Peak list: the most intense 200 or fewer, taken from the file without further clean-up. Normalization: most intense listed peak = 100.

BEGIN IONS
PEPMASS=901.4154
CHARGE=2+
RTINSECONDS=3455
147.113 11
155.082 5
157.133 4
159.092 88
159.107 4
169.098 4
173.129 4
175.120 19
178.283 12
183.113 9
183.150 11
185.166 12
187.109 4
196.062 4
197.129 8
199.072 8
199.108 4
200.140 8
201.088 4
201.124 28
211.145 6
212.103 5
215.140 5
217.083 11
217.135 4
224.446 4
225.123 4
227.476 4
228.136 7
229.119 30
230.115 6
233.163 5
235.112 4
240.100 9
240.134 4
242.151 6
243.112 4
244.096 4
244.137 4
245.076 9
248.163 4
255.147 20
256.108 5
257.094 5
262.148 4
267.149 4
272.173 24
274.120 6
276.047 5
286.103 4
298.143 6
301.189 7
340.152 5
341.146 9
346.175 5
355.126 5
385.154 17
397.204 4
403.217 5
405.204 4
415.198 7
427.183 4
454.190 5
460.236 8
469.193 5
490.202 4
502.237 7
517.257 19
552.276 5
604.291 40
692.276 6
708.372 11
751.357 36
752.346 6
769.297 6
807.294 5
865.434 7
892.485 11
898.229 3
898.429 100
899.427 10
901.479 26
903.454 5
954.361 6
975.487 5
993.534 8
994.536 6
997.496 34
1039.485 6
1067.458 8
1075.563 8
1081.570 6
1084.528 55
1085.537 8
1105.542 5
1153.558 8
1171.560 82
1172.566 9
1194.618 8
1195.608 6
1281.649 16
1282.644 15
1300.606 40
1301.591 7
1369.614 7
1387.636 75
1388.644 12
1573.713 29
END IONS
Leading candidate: unidentified
Measured neutral mass: 1800.816 Da

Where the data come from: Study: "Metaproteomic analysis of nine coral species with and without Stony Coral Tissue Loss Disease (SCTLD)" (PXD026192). The sample: organism: Dichocoenia stokesii; material: coral nubbin (tissue with skeleton). For digestion, trypsin was used. The mass spectrometer used for acquisition was Orbitrap Fusion Lumos.